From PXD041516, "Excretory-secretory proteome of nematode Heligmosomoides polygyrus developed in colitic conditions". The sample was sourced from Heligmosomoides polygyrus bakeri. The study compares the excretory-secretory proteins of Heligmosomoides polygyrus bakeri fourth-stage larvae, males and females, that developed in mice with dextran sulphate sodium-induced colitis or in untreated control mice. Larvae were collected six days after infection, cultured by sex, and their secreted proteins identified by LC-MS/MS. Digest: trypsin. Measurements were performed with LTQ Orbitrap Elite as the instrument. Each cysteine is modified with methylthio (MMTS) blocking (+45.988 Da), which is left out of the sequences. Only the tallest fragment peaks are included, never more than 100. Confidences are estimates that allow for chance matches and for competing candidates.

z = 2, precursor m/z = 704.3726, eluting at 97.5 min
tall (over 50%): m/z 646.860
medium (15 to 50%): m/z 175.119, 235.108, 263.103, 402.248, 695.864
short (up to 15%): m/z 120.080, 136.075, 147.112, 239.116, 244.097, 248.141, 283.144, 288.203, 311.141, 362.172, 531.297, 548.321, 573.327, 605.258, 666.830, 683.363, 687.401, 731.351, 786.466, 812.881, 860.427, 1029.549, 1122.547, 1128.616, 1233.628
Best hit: DFVNEVRPYLR
Reliability: confident, 99%
PTMs: none | Chemical formula: C64H98N18O18 | Calculated mass: 1406.7306 Da | Mass error: -0.0 ppm | Share of listed intensity explained: 83% | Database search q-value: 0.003 | From protein: glutathione transferase (HPBE_LOCUS10559, A0A183FRS1) | Position in protein: 97-107 | Protein's organism: Heligmosomoides polygyrus | Measured neutral mass: 1406.731 Da | Residues the ladder does not order: N4-E5, V6-R7, P8-Y9
Ion assignments:
y1: 175.119
y2: 288.203
y4: 548.321
y6²⁺: 402.248
y9²⁺: 573.327
y10²⁺: 646.860
b2: 263.103
b3: 362.172
b5: 605.258
b7: 860.427
b10: 1233.628
y4-NH3: 531.297
y5-NH3: 687.401
y6-NH3: 786.466
y8-NH3: 1029.549
y9-NH3: 1128.616
a2: 235.108
parent-NH3²⁺: 695.864
immonium F: 120.080
immonium Y: 136.075